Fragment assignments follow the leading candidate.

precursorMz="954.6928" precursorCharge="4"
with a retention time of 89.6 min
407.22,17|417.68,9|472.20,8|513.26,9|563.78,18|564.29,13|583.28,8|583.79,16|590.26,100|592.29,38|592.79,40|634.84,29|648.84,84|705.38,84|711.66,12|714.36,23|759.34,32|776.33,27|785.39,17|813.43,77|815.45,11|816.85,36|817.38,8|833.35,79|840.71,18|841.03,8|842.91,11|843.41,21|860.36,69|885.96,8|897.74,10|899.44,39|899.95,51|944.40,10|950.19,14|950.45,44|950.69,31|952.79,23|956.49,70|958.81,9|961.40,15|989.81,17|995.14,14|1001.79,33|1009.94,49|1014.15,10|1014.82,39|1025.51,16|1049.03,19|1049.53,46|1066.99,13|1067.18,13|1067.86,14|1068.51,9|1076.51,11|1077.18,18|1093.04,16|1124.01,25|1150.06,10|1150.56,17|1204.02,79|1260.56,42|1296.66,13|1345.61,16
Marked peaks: {"590.26": "y5", "776.33": "y6", "833.35": "y7", "759.34": "y13++", "816.85": "y14++", "860.36": "y15++", "1009.94": "y17++", "1124.01": "y19++", "1204.02": "y20++", "1260.56": "y21++", "840.71": "y21+++", "1345.61": "y23++", "1001.79": "y26+++", "714.36": "b6", "813.43": "b7", "407.22": "b7++", "1025.51": "b9", "513.26": "b9++", "563.78": "b10++", "592.29": "b11++", "1296.66": "b12", "648.84": "b12++", "705.38": "b13++", "785.39": "b14++", "842.91": "b15++", "899.44": "b16++", "1049.03": "b18++", "1150.06": "b20++", "995.14": "b26+++", "1014.15": "b27+++", "472.20": "y8-H2O++", "950.19": "precursor-H2O++++", "950.45": "precursor-NH3++++", "592.79": "b11++ 13C", "843.41": "b15++ 13C", "899.95": "b16++ 13C", "950.69": "precursor-NH3++++ 13C", "1049.53": "b18++ 13C"}
Suggested sequence: IMRPTDVPDTGLLC[Carbamidomethyl]DLLWSDPDKDTQGWGENDR, 99%
Theoretical neutral mass: 3814.7567 Da | Measured neutral mass: 3814.742 Da

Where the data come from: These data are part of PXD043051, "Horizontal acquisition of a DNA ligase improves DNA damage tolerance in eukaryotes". Species of origin: Adineta vaga. Sample details: material: whole animal soluble protein extract. Digestion enzyme: trypsin. MS instrument: timsTOF Pro.